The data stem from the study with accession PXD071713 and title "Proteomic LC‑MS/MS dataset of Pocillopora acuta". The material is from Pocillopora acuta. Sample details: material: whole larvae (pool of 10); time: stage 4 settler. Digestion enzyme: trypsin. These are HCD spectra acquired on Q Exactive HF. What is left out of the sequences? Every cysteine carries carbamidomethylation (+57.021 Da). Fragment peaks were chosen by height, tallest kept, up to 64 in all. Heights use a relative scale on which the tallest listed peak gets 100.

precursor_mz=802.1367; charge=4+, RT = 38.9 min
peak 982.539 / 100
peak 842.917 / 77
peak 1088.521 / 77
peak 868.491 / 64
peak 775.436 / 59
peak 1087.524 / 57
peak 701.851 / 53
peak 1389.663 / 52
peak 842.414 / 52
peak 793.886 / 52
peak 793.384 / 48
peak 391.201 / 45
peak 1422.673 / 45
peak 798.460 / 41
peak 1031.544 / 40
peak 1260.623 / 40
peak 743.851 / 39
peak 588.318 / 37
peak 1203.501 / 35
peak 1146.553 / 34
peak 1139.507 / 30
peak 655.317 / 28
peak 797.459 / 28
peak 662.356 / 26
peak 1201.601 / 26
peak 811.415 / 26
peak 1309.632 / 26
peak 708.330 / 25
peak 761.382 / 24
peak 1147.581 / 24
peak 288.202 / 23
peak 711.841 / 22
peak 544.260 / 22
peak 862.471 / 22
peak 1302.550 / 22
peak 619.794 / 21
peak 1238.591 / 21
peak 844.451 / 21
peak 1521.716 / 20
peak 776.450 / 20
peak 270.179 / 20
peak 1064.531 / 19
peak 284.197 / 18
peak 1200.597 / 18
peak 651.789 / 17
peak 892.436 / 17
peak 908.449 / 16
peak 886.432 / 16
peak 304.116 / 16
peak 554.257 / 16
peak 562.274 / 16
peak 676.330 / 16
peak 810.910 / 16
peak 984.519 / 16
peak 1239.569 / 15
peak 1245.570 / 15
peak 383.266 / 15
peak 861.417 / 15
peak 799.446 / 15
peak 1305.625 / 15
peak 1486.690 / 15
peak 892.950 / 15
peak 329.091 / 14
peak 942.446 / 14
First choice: KLDTFGLSSDNDEVVVAIVSDDGM(+15.99)KYPM(+15.99)K
ID confidence: 99%
Other possibilities: n/a
Chemical formula: C138H221N33O50S2
Calculated monoisotopic mass: 3204.5206 Da
Precursor mass error: -0.9 ppm
Matched intensity: 39%
Backbone bonds with an ion: 14 of 28
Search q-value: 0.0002
Observed mass: 3204.518 Da
Order taken from the database: K1-G6, S9-D10, N11-E13, S20-D22, G23-K25, P27-K29
Identified fragments: 842.917 is y15^2+ | 775.436 is b7 | 793.886 is y14^2+ isotope | 793.384 is y14^2+ | 391.201 is y3 | 743.851 is y13^2+ | 1203.501 is y10 | 1139.507 is y10-CH4SO | 662.356 is b6 | 708.330 is y12^2+ | 761.382 is y14-CH4SO^2+ | 862.471 is b8 | 1302.550 is y11 | 619.794 is y11-CH4SO^2+ | 844.451 is b8-H2O | 1521.716 is b14 | 270.179 is int(VVA) | 1064.531 is b10 | 284.197 is int(VAI) | 651.789 is y11^2+ | 892.436 is y16^2+ | 886.432 is y7 | 554.257 is y4 | 562.274 is y15^3+ | 676.330 is y12-CH4SO^2+ | 383.266 is int(VVAI) | 1486.690 is y13